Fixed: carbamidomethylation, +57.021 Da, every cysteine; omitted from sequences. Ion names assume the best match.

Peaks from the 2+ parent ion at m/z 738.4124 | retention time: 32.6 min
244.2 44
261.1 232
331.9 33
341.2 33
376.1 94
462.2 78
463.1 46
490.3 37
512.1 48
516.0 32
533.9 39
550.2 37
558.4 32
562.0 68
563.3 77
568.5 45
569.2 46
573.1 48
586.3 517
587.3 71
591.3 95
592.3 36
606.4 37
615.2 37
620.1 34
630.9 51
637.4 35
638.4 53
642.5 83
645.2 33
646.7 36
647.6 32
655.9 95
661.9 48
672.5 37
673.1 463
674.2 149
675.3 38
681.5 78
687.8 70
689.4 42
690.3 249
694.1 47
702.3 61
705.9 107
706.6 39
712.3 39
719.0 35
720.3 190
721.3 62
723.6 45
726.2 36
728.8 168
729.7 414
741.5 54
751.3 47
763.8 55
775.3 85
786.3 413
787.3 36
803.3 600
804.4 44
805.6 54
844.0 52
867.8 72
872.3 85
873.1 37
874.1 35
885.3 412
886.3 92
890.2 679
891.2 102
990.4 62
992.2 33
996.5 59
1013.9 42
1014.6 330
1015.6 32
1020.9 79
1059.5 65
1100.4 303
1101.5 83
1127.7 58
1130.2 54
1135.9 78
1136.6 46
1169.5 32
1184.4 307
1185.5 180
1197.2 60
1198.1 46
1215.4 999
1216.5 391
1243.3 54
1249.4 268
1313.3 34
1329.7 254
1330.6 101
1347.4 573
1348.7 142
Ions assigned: 261.1 -> y2 +NK | 376.1 -> y3 +D | 586.3 -> y5 +PI | 673.1 -> y6 +S | 786.3 -> y7 +L | 885.3 -> y8 +V | 1014.6 -> y9 +E | 1184.4 -> y11 +GL | 1347.4 -> y12 +Y | 462.2 -> b4 | 591.3 -> b5 +E | 690.3 -> b6 +V | 803.3 -> b7 +L | 890.2 -> b8 +S | 1100.4 -> b10 +PI | 1215.4 -> b11 +D | 1329.7 -> b12 +N | 331.9 -> b3-NH3 | 573.1 -> b5-H2O | 872.3 -> b8-H2O | 563.3 -> a5 | 775.3 -> a7 | 729.7 -> p-H2O++ | 587.3 -> y5 M+1 | 592.3 -> b5 M+1 | 674.2 -> y6 M+1 | 787.3 -> y7 M+1 | 804.4 -> b7 M+1 | 873.1 -> b8-H2O M+1 | 886.3 -> y8 M+1 | 891.2 -> b8 M+1 | 1015.6 -> y9 M+1 | 1101.5 -> b10 M+1 | 1185.5 -> y11 M+1 | 1216.5 -> b11 M+1 | 1330.6 -> b12 M+1
Assignment: KYGLEVLSPIDNK (99%)
Chemical formula: C67H110N16O21; Error: +4.8 ppm; Bonds covered: 10 of 12; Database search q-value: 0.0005; Protein: Isoleucine--tRNA ligase (ileS, A0A2T5IR36); Location: 338-350

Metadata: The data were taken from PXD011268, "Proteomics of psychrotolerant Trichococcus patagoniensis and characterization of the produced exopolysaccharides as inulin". This one is from Trichococcus patagoniensis. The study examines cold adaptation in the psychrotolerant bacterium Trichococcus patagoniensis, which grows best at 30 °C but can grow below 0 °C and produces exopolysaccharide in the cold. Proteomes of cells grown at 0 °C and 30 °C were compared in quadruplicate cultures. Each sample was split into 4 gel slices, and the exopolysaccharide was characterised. Recorded for this sample: strain: DSM 18806T; material: cells; treatment: growth at 30 °C; extract: French press lysate, in-gel tryptic digest; fraction: gel slice a. Protease for the digest: trypsin. Measured on LTQ Orbitrap (CID). Expect fragment mass errors of up to 0.5 m/z.